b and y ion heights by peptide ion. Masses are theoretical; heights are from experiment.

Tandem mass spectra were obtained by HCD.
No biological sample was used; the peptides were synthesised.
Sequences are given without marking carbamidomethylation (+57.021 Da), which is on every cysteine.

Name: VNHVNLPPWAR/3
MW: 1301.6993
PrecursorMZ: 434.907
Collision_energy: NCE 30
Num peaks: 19
175.119 8 y1
214.119 1 b2
246.156 3 y2
265.148 11 y4++
282.648 3 b5++
313.674 31 y5++
339.190 1 b6++
351.178 17 b3
387.716 1 b7++
432.235 13 y3
450.246 10 b4
529.283 100 b9++
529.288 100 y4
545.301 1 y9++
564.289 28 b5
626.341 37 y5
677.373 26 b6
739.425 1 y6
853.468 1 y7

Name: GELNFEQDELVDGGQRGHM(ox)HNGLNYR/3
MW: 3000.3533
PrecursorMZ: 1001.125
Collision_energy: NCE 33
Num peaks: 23
175.119 36 y1
187.071 68 b2
300.155 32 b3
338.182 11 y2
414.198 20 b4
452.225 14 y3
561.267 11 b5
565.309 14 y4
622.331 14 y5
736.374 16 y6
778.368 12 y13++
806.879 100 y14++
864.393 36 y15++
873.433 40 y7
913.927 19 y16++
970.469 20 y17++
1034.990 26 y18++
1092.504 23 y19++
1156.533 16 y20++
1157.527 18 y9
1214.548 9 y10
1221.054 24 y21++
1294.588 10 y22++

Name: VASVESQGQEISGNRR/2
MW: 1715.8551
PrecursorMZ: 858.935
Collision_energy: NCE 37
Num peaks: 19
171.113 50 b2
175.119 68 y1
258.145 74 b3
357.213 8 b4
486.256 15 b5
572.794 9 y10++
573.288 11 b6
589.316 8 y5
616.311 100 y11++
680.832 18 y12++
702.401 16 y6
730.366 13 y13++
773.882 34 y14++
809.401 23 y15++
1016.523 15 y9
1128.553 9 b11
1215.585 29 b12
1231.614 9 y11
1360.656 9 y12

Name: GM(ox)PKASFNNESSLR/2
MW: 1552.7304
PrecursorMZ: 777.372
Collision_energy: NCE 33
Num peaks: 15
175.119 10 y1
205.064 13 b2
288.203 3 y2
462.267 7 y4
501.249 5 b5
591.310 5 y5
626.818 19 y11++
675.344 100 y12++
705.353 5 y6
819.396 17 y7
966.464 20 y8
1053.496 62 y9
1124.533 80 y10
1252.628 14 y11
1349.681 34 y12

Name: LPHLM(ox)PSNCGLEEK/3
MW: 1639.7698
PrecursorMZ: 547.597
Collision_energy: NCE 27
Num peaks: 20
147.113 74 y1
211.144 28 b2
276.155 23 y2
304.665 32 b5++
348.203 18 b3
368.171 29 y6++
396.707 62 b7++
405.198 29 y3
453.729 35 b8++
461.287 11 b4
517.235 67 y9++
518.282 20 y4
533.744 20 b9++
562.255 16 b10++
575.304 97 y5
608.323 95 b5
735.334 72 y6
764.350 73 y13++
849.377 100 y7
906.450 24 b8

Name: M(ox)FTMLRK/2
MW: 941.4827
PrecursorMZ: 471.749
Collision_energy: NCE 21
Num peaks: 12
147.113 12 y1
295.111 45 b2
303.214 12 y2
324.697 3 y5++
396.159 14 b3
398.696 12 b6++
416.298 16 y3
527.199 3 b4
547.338 31 y4
648.386 100 y5
795.455 15 y6
796.384 12 b6

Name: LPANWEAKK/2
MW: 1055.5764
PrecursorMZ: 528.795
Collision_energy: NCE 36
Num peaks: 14
147.113 27 y1
211.144 16 b2
275.208 13 y2
282.181 2 b3
346.245 23 y3
396.224 3 b4
423.727 4 y7++
472.253 100 y8++
475.287 13 y4
661.367 20 y5
711.346 3 b6
775.410 47 y6
846.447 70 y7
943.500 35 y8

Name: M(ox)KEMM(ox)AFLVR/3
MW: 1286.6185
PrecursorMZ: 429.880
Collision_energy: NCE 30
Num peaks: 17
175.119 33 y1
194.139 1 y3++
267.674 5 y4++
268.614 2 b4++
274.187 37 y2
276.138 4 b2
342.132 9 b5++
377.650 2 b6++
387.271 100 y3
405.180 15 b3
534.340 75 y4
536.221 18 b4
570.799 2 y9++
605.377 58 y5
683.256 5 b5
752.412 1 y6
754.293 11 b6

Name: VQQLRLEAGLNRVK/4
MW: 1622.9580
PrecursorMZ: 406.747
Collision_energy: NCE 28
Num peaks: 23
147.113 24 y1
228.134 27 b2
246.181 4 y2
258.666 4 y4++
315.208 11 y5++
343.719 26 y6++
379.238 34 y7++
385.903 11 y10+++
402.282 7 y3
423.598 28 y11+++
443.759 3 y8++
466.284 100 y12+++
500.301 8 y9++
508.970 52 y13+++
516.325 57 y4
578.352 18 y10++
629.409 16 y5
634.893 43 y11++
686.431 46 y6
689.899 4 b12++
698.923 13 y12++
757.468 31 y7
886.510 4 y8

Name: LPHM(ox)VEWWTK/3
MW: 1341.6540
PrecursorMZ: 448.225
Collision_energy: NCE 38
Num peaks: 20
147.113 72 y1
174.605 1 b3++
211.144 4 b2
217.624 1 y3++
248.123 6 b4++
248.160 100 y2
297.657 1 b5++
348.203 20 b3
434.240 53 y3
495.238 13 b4
498.236 8 y7++
566.766 17 y8++
594.307 5 b5
615.292 4 y9++
620.319 29 y4
723.349 3 b6
749.362 12 y5
848.430 13 y6
995.466 7 y7
1132.524 2 y8

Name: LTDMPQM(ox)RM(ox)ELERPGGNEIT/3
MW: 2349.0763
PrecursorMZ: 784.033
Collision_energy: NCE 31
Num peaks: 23
120.066 33 y1
215.139 43 b2
233.150 15 y2
330.166 77 b3
461.206 7 b4
633.270 3 b10++
687.331 3 y7
759.372 5 y13++
832.384 3 b13++
832.890 4 y14++
843.432 5 y8
880.910 5 b14++
937.932 6 b16++
945.446 50 y16++
972.474 6 y9
989.454 4 b8
994.953 17 b17++
1010.966 18 y17++
1059.474 100 b18++
1068.480 34 y18++
1085.559 5 y10
1116.016 11 b19++
1119.003 17 y19++

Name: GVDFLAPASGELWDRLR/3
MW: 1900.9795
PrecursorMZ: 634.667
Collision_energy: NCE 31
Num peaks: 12
157.097 14 b2
175.119 9 y1
272.124 24 b3
419.193 5 b4
429.751 3 y6++
444.304 9 y3
532.277 6 b5
650.344 100 y11++
685.862 98 y12++
742.404 63 y13++
815.939 29 y14++
873.452 67 y15++

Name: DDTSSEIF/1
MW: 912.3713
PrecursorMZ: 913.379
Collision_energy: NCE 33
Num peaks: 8
166.086 29 y1
231.061 70 b2
279.170 21 y2
332.109 100 b3
419.141 40 b4
495.245 5 y4
506.173 13 b5
635.216 33 b6